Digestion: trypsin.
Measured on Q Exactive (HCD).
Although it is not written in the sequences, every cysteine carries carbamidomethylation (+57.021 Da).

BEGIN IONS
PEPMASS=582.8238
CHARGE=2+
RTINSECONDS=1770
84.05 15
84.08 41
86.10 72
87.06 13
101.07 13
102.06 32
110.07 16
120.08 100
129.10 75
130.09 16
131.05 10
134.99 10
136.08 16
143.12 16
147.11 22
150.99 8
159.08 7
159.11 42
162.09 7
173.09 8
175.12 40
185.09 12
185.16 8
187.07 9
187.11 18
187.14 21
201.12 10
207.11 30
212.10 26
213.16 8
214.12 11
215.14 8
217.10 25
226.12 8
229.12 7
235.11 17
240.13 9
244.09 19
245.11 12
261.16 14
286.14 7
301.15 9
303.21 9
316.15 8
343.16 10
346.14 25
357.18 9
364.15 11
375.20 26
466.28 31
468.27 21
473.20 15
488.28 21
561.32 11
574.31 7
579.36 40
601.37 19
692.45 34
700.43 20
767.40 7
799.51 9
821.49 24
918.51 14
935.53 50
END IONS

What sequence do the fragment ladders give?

Precursor at m/z 582.8238 and 2+, hence neutral mass 1163.633 Da.

y series, read from the C-terminus, beginning at water plus a proton (19.018):
y1 175.12: +156.10 = R
y2 303.21: +128.09 = K
y3 466.28: +163.07 = Y
y4 579.36: +113.08 = L/I
y5 692.45: +113.09 = L/I
y6 821.49: +129.04 = E
y7 935.53: +114.04 = N
MH+ exceeds the last y ion by 229.11, corresponding to a gap consistent with Q + T

In the b series, reading runs from the N-terminus and begins at a proton (1.007):
b1 131.05: +130.04 = S with the terminal +43.01
b ion 473.20: +342.15 = a gap that this step does not resolve

Across the two ladders, b 131.05 to the complement of y 935.53: 99.07 = V

The assignment is (+43.01)-SVNELIYKR, and calculation gives its mass as 1163.630 Da. Telling L from I takes more than these masses.

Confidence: 90%
Assignments:
175.12  y1 +R
303.21  y2 +K
466.28  y3 +Y
579.36  y4 +I
692.45  y5 +L
821.49  y6 +E
935.53  y7 +N
468.27  y7^2
131.05  b1 +(+43.01)-S
473.20  b4 +VNE
918.51  y7-NH3
212.10  b2-H2O
574.31  p-NH3^2
343.16  internal-VNE
357.18  internal-NEL
84.05  immonium E-H2O
84.08  immonium K-NH3
86.10  immonium L/I
87.06  immonium N
102.06  immonium E
136.08  immonium Y